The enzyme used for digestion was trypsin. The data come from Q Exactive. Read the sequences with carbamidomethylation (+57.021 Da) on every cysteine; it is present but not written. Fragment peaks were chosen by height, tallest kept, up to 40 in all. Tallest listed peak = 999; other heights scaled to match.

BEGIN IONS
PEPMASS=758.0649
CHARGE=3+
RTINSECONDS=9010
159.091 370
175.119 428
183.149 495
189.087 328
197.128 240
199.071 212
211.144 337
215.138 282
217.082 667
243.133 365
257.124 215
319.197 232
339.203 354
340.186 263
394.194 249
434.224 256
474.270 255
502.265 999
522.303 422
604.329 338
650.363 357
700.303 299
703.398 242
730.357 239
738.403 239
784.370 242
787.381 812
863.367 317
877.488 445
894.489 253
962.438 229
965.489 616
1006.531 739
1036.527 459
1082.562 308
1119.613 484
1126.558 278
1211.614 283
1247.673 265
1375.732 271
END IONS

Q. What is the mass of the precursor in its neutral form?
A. Computed: 2271.173 Da. Method: (m/z − 1.00728) × 3.

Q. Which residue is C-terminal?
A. Arginine [R].

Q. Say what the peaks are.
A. 175.119 is y_1 | 189.087 is a_2 | 199.071 is b_2-H2O | 217.082 is b_2 | 522.303 is y_4 | 650.363 is y_5 | 784.370 is b_7 | 877.488 is y_7 | 1006.531 is y_8 | 1119.613 is y_9 | 1247.673 is y_10 | 1375.732 is y_11

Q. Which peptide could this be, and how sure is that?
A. SELEDPLLQQIENIQSFLR
ID confidence: confident